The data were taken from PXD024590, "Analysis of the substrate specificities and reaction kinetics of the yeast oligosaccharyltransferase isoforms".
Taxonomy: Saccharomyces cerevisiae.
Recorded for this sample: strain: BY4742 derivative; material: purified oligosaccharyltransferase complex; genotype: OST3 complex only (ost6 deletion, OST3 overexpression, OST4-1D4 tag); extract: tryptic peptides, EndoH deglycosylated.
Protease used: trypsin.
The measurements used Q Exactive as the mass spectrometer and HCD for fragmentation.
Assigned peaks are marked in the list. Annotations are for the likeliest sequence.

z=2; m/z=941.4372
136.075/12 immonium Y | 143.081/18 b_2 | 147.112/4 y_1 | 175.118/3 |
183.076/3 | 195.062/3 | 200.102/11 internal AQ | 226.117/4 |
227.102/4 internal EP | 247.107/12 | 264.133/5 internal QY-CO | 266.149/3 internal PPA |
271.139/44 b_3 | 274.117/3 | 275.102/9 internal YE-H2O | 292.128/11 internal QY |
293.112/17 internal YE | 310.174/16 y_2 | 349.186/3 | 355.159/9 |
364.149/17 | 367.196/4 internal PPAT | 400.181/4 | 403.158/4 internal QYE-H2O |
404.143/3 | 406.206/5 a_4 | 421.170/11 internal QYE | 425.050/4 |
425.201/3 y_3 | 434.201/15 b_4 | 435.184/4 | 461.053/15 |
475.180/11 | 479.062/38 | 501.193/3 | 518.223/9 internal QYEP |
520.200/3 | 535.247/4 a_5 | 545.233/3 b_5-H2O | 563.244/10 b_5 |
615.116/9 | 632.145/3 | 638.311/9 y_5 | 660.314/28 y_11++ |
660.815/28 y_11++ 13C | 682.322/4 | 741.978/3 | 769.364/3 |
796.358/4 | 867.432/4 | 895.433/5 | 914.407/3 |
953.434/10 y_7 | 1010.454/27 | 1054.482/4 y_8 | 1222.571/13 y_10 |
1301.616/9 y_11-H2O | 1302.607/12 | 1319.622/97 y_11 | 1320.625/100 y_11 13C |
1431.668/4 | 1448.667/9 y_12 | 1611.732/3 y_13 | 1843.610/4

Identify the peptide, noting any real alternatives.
{"AAQYEPPATWENVDYK": "confident, 99%"}

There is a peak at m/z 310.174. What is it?
You are looking at y_2 at m/z 310.174, which corresponds to the last 2 residues (YK), charge 1+.